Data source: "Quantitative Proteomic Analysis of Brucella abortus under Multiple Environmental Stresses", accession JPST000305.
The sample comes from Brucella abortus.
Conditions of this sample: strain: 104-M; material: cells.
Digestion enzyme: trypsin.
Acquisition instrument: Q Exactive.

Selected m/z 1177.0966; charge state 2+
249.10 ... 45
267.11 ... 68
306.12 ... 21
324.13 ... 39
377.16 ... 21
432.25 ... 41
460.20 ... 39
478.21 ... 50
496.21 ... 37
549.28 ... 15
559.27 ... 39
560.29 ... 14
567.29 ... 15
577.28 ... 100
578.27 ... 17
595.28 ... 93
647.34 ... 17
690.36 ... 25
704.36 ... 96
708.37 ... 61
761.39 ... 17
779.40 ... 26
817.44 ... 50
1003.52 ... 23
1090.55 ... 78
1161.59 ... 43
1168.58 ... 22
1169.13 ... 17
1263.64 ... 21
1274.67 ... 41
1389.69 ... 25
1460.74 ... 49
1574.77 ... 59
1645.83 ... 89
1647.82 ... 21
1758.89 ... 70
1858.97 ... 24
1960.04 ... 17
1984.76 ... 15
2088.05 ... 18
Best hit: EHGATVIANADLASWLGSQGVEK (confident, 99%)
Modified residues: none | Formula: C102H161N29O35 | Backbone bonds with an ion: 17 of 22 | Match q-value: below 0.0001 | Protein: UPF0173 metal-dependent hydrolase BruAb2_0628 (BruAb2_0628, Q577Z5) | Residues: 66-88 | Taxon: Brucella abortus | Precursor neutral mass: 2352.179 Da | Stretches of unproven order: E1-H2, A4-T5, G20-K23
Assignments:
249.10 ... 45 b2-H2O
267.11 ... 68 b2
306.12 ... 21 b3-H2O
324.13 ... 39 b3
377.16 ... 21 b4-H2O
432.25 ... 41 y4
460.20 ... 39 n/a
478.21 ... 50 b5-H2O
496.21 ... 37 b5
549.28 ... 15 n/a
559.27 ... 39 n/a
560.29 ... 14 y5
567.29 ... 15 n/a
577.28 ... 100 b6-H2O
578.27 ... 17 n/a
595.28 ... 93 b6
647.34 ... 17 y6
690.36 ... 25 b7-H2O
704.36 ... 96 y7
708.37 ... 61 b7
761.39 ... 17 b8-H2O
779.40 ... 26 b8
817.44 ... 50 y8
1003.52 ... 23 y9
1090.55 ... 78 y10
1161.59 ... 43 y11
1168.58 ... 22 prec-NH3++
1169.13 ... 17 n/a
1263.64 ... 21 b13
1274.67 ... 41 y12
1389.69 ... 25 y13
1460.74 ... 49 y14
1574.77 ... 59 y15
1645.83 ... 89 y16
1647.82 ... 21 n/a
1758.89 ... 70 y17
1858.97 ... 24 n/a
1960.04 ... 17 n/a
1984.76 ... 15 n/a
2088.05 ... 18 n/a